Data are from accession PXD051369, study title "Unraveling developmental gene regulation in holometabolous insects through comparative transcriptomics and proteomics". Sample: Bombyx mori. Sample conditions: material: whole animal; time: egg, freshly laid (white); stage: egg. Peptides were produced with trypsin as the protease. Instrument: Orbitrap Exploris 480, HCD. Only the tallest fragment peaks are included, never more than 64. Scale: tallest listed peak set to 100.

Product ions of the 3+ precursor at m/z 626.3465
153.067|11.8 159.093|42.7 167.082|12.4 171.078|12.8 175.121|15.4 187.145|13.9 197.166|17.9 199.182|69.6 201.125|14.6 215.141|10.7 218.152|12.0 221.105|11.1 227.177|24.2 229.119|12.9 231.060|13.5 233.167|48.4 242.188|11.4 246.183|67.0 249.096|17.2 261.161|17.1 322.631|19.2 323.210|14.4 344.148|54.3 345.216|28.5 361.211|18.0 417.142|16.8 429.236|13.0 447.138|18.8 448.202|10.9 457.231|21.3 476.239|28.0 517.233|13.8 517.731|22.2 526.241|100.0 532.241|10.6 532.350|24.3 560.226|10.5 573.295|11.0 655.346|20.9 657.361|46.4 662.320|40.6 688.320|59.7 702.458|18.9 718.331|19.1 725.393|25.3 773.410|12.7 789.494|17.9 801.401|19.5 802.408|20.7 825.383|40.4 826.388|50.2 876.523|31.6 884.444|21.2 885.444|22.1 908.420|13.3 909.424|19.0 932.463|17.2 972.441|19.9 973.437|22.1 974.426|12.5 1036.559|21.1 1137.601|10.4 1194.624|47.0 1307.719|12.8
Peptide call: ILDDILGTC[Carbamidomethyl]SSGISK[Carbamidomethyl]LK, 70%; ILDDILGTC[Carbamidomethyl]SSGISKLK[Carbamidomethyl], 5%; other, 25%
The peaks do not settle the modification site.
Observed mass: 1876.018 Da
Fragment matches, assuming the first:
153.067|11.8 [?] 159.093|42.7 [?] 167.082|12.4 [?] 171.078|12.8 [?] 175.121|15.4 [?] 187.145|13.9 [?] 197.166|17.9 [?] 199.182|69.6 [a(2)] 201.125|14.6 [?] 215.141|10.7 [?] 218.152|12.0 [?] 221.105|11.1 [?] 227.177|24.2 [b(2)] 229.119|12.9 [?] 231.060|13.5 [?] 233.167|48.4 [?] 242.188|11.4 [y(2)-H2O] 246.183|67.0 [?] 249.096|17.2 [?] 261.161|17.1 [?] 322.631|19.2 [?] 323.210|14.4 [?] 344.148|54.3 [?] 345.216|28.5 [?] 361.211|18.0 [?] 417.142|16.8 [?] 429.236|13.0 [a(4)] 447.138|18.8 [?] 448.202|10.9 [?] 457.231|21.3 [b(4)] 476.239|28.0 [?] 517.233|13.8 [?] 517.731|22.2 [?] 526.241|100.0 [?] 532.241|10.6 [?] 532.350|24.3 [y(4)] 560.226|10.5 [?] 573.295|11.0 [?] 655.346|20.9 [?] 657.361|46.4 [?] 662.320|40.6 [?] 688.320|59.7 [?] 702.458|18.9 [y(6)] 718.331|19.1 [?] 725.393|25.3 [?] 773.410|12.7 [?] 789.494|17.9 [y(7)] 801.401|19.5 [?] 802.408|20.7 [?] 825.383|40.4 [?] 826.388|50.2 [?] 876.523|31.6 [y(8)] 884.444|21.2 [?] 885.444|22.1 [?] 908.420|13.3 [?] 909.424|19.0 [?] 932.463|17.2 [?] 972.441|19.9 [?] 973.437|22.1 [?] 974.426|12.5 [?] 1036.559|21.1 [y(9)] 1137.601|10.4 [y(10)] 1194.624|47.0 [y(11)] 1307.719|12.8 [y(12)]